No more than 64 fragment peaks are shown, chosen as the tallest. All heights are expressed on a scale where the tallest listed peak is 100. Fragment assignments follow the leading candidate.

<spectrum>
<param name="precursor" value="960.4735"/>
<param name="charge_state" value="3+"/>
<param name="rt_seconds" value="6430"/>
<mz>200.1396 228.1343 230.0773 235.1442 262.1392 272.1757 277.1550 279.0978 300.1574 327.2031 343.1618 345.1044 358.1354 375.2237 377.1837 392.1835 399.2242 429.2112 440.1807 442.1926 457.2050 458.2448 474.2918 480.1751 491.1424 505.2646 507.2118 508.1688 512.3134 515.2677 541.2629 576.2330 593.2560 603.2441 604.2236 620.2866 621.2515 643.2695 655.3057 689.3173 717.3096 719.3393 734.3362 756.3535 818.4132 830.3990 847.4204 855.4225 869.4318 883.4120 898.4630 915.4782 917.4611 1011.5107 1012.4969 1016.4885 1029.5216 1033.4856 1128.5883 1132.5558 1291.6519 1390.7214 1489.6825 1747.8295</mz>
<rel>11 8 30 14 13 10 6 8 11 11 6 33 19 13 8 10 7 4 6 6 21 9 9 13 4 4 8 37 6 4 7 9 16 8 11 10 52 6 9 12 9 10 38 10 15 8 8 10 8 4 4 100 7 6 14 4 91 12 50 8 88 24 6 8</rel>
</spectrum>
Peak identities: int. QV-CO at 200.1396, int. QV at 228.1343, b(2) at 230.0773, y(2) at 262.1392, int. YL at 277.1550, int. DY at 279.0978, int. LDA at 300.1574, int. NEV at 343.1618, b(3) at 345.1044, int. N(+0.98)NQ at 358.1354, y(3) at 375.2237, int. YVN at 377.1837, int. DYL at 392.1835, int. LDAV at 399.2242, int. PTNE at 442.1926, int. VN(+0.98)NQ at 457.2050, y(8)++ at 458.2448, y(4) at 474.2918, a(4) at 480.1751, b(4)-NH3 at 491.1424, int. DYLI at 505.2646, int. DDYL at 507.2118, b(4) at 508.1688, y(9)++ at 515.2677, int. PTNEV at 541.2629, a(5) at 593.2560, b(5)-H2O at 603.2441, b(5)-NH3 at 604.2236, b(5) at 621.2515, b(6)-NH3 at 717.3096, b(6) at 734.3362, b(7)-NH3 at 830.3990, b(7) at 847.4204, y(8) at 915.4782, y(9)-H2O at 1011.5107, y(9)-NH3 at 1012.4969, y(9) at 1029.5216, b(9) at 1033.4856, y(10) at 1128.5883, b(10) at 1132.5558, y(11) at 1291.6519, y(12) at 1390.7214, b(13) at 1489.6825
Peptide: NDDYLILDAVN(+0.98)NQVYVNPTNEVIDK
Probability correct: 0.45
Could also be: NDDYLILDAVNN(+0.98)QVYVNPTNEVIDK (0.30); NDDYLILDAVNNQVYVNPTNEVIDK at M+1 (0.25)
Source protein: Phosphoenolpyruvate-protein phosphotransferase (ptsI, P08839)
Residues: 214-238
Taxon: Escherichia coli
Neutral mass: 2878.399 Da

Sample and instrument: The sample under study is from Escherichia coli. Sample details: strain: K-12; material: cell pellet; medium: M9 minimal medium with glucose. Proteolysis was carried out with trypsin. Precursors were fragmented using HCD; instrument: Q Exactive Plus.